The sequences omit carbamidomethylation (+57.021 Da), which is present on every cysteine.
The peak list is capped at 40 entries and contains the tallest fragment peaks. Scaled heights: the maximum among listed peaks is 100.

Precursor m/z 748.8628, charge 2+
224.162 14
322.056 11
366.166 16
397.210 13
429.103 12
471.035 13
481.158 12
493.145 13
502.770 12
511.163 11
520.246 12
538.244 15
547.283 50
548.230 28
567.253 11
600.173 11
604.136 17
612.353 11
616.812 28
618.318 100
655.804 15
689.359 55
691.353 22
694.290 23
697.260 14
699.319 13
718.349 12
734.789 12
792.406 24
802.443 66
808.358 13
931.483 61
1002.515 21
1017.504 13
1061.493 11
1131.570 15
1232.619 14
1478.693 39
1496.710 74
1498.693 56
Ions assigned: 547.283 y(6); 618.318 y(7) +A; 689.359 y(8) +A; 802.443 y(9) +L; 931.483 y(10) +E; 1002.515 y(11) +A; 1131.570 y(12) +E; 1232.619 y(13) +T; 616.812 y(13)++; 366.166 b(3) +TYT; 808.358 b(7); 548.230 b(5)-H2O
Candidate: TYTEAELAAGANTGK
ID confidence: 99%
Formula: C63H101N17O25
Mass error: -2.9 ppm
From protein: Vitamin B12 receptor (CCNA_01826, A0A0H3C7I0)
Position in protein: 539-553
Peptide ends: one end was not made by the enzyme
Residues whose order the peaks leave open: T1-Y2, G10-K15

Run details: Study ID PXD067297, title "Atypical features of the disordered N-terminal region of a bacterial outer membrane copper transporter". Organism: Caulobacter vibrioides NA1000. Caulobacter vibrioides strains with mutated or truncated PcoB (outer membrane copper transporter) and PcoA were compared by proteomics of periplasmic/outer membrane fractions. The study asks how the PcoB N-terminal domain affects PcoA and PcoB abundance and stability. The sample: strain: NA1000; medium: PYE. Cleavage enzyme: trypsin. Acquisition instrument: timsTOF Pro.